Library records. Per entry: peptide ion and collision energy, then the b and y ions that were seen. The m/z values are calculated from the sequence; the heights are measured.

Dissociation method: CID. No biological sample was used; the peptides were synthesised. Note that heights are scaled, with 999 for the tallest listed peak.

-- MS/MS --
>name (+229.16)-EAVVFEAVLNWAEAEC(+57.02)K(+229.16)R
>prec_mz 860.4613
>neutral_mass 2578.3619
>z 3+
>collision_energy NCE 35
# mass/charge | intensity | Ion
346.71 | 173 | y3^2
359.21 | 269 | b1
411.23 | 38 | y4^2
430.25 | 365 | b2
446.75 | 403 | y5^2
511.27 | 19 | y6^2
529.32 | 634 | b3
532.38 | 38 | y2
546.79 | 96 | y7^2
628.39 | 730 | b4
639.83 | 230 | y8^2
692.41 | 135 | y3
696.85 | 307 | y9^2
753.39 | 423 | y10^2
775.46 | 307 | b5
802.92 | 135 | y11^2
821.45 | 135 | y4
838.44 | 672 | y12^2
892.49 | 211 | y5
902.96 | 154 | y13^2
904.50 | 327 | b6
975.53 | 768 | b7
976.50 | 999 | y14^2
1021.53 | 288 | y6
1026.03 | 845 | y15^2
1074.60 | 346 | b8
1075.57 | 788 | y16^2
1092.57 | 346 | y7
1111.09 | 634 | y17^2
1187.69 | 211 | b9
1203.13 | 269 | b17^2
1278.65 | 211 | y8
1301.73 | 154 | b10
1392.69 | 192 | y9
1487.81 | 38 | b11
1505.77 | 115 | y10
1604.84 | 38 | y11
1675.88 | 19 | y12
1687.89 | 58 | b13
1887.97 | 38 | b15

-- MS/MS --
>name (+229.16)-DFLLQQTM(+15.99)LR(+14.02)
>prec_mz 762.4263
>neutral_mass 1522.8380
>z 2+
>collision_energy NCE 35
# mass/charge | intensity | Ion
302.22 | 40 | y2
345.20 | 749 | b1
449.25 | 20 | y3
492.27 | 440 | b2
516.80 | 40 | y8^2
550.30 | 120 | y4
590.33 | 10 | y9^2
605.35 | 999 | b3
678.36 | 270 | y5
718.43 | 959 | b4
806.42 | 450 | y6
846.49 | 659 | b5
919.50 | 519 | y7
974.55 | 440 | b6
1032.59 | 300 | y8
1075.60 | 240 | b7
1179.66 | 559 | y9
1222.63 | 120 | b8
1335.72 | 300 | b9

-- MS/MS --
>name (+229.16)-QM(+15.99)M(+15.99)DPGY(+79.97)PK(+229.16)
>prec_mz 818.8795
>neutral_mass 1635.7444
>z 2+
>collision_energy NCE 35
# mass/charge | intensity | Ion
358.23 | 40 | b1
376.28 | 40 | y1
473.33 | 270 | y2
505.26 | 20 | b2
640.27 | 30 | y8^2
652.30 | 20 | b3
716.36 | 20 | y3
767.33 | 689 | b4
773.38 | 80 | y4
870.43 | 999 | y5
921.40 | 10 | b6
985.46 | 10 | y6
1132.49 | 20 | y7
1164.43 | 150 | b7
1261.48 | 20 | b8
1279.53 | 20 | y8

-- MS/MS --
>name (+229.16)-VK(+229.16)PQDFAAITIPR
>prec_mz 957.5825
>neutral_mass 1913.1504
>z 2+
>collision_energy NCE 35
# mass/charge | intensity | Ion
272.17 | 20 | y2
329.24 | 50 | b1
385.26 | 20 | y3
486.30 | 60 | y4
587.36 | 50 | b6^2
599.39 | 40 | y5
622.87 | 150 | b7^2
658.39 | 450 | b8^2
670.42 | 50 | y6
686.50 | 460 | b2
714.93 | 190 | b9^2
741.46 | 40 | y7
765.46 | 90 | b10^2
793.47 | 290 | y12^2
822.00 | 20 | b11^2
870.53 | 60 | b12^2
888.53 | 999 | y8
911.61 | 80 | b4
1003.56 | 50 | y9
1026.63 | 759 | b5
1131.62 | 20 | y10
1173.70 | 30 | b6
1228.67 | 689 | y11
1244.74 | 40 | b7
1315.78 | 50 | b8
1428.86 | 60 | b9
1529.91 | 40 | b10
1585.93 | 110 | y12
1642.99 | 50 | b11
1740.05 | 20 | b12

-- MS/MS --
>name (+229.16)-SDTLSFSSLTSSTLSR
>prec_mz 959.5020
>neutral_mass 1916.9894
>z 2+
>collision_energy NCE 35
# mass/charge | intensity | Ion
317.20 | 120 | b1
375.24 | 30 | y3
432.23 | 999 | b2
432.74 | 100 | y8^2
476.28 | 50 | y4
519.77 | 20 | y10^2
533.28 | 420 | b3
563.31 | 110 | y5
636.83 | 20 | y12^2
646.36 | 410 | b4
650.35 | 150 | y6
693.37 | 20 | y13^2
733.39 | 480 | b5
743.89 | 30 | y14^2
751.39 | 280 | y7
801.40 | 30 | y15^2
864.48 | 280 | y8
880.46 | 350 | b6
951.51 | 130 | y9
967.49 | 160 | b7
1038.54 | 679 | y10
1054.53 | 230 | b8
1167.61 | 270 | b9
1185.61 | 500 | y11
1268.66 | 160 | b10
1272.64 | 879 | y12
1355.69 | 70 | b11
1385.73 | 340 | y13
1442.72 | 120 | b12
1486.77 | 939 | y14
1543.77 | 80 | b13
1601.80 | 190 | y15
1656.85 | 50 | b14
1743.89 | 160 | b15

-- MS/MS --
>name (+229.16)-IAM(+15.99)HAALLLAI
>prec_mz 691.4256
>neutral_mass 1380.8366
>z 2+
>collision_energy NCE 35
# mass/charge | intensity | Ion
385.22 | 20 | b5^2
420.73 | 70 | b6^2
477.28 | 310 | b7^2
520.30 | 50 | y10^2
533.82 | 709 | b8^2
590.36 | 829 | b9^2
625.88 | 999 | b10^2
769.42 | 10 | b5
840.46 | 20 | b6
953.54 | 30 | b7
1066.63 | 20 | b8

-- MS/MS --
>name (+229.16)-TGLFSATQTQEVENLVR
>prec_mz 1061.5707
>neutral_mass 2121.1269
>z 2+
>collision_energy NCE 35
# mass/charge | intensity | Ion
331.22 | 80 | b1
387.27 | 50 | y3
388.24 | 260 | b2
501.32 | 999 | b3
630.36 | 170 | y5
648.39 | 589 | b4
658.84 | 20 | y11^2
694.36 | 20 | y12^2
729.43 | 450 | y6
735.42 | 480 | b5
737.88 | 20 | y13^2
806.46 | 400 | b6
858.47 | 210 | y7
867.95 | 20 | y15^2
896.47 | 30 | y16^2
907.51 | 370 | b7
986.53 | 250 | y8
1035.57 | 390 | b8
1087.57 | 460 | y9
1136.61 | 240 | b9
1215.63 | 260 | y10
1264.67 | 210 | b10
1316.68 | 699 | y11
1387.72 | 480 | y12
1393.72 | 370 | b11
1474.75 | 869 | y13
1492.78 | 220 | b12
1621.82 | 849 | y14
1734.90 | 80 | y15
1735.87 | 130 | b14
1791.92 | 260 | y16
1848.95 | 80 | b15
1948.02 | 200 | b16

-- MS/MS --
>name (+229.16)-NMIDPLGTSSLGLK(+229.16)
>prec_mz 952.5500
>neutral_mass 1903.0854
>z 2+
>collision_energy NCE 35
# mass/charge | intensity | Ion
344.21 | 70 | b1
376.28 | 50 | y1
475.25 | 110 | b2
489.36 | 20 | y2
546.38 | 90 | y3
588.34 | 110 | b3
659.47 | 40 | y4
703.36 | 999 | b4
746.50 | 40 | y5
800.42 | 10 | b5
833.53 | 50 | y6
913.50 | 60 | b6
934.58 | 90 | y7
970.52 | 20 | b7
991.60 | 100 | y8
1071.57 | 20 | b8
1104.68 | 20 | y9
1158.60 | 10 | b9
1201.74 | 929 | y10
1245.63 | 10 | b10
1316.76 | 100 | y11
1358.72 | 20 | b11
1415.74 | 20 | b12
1429.85 | 30 | y12
1528.82 | 30 | b13
1560.89 | 20 | y13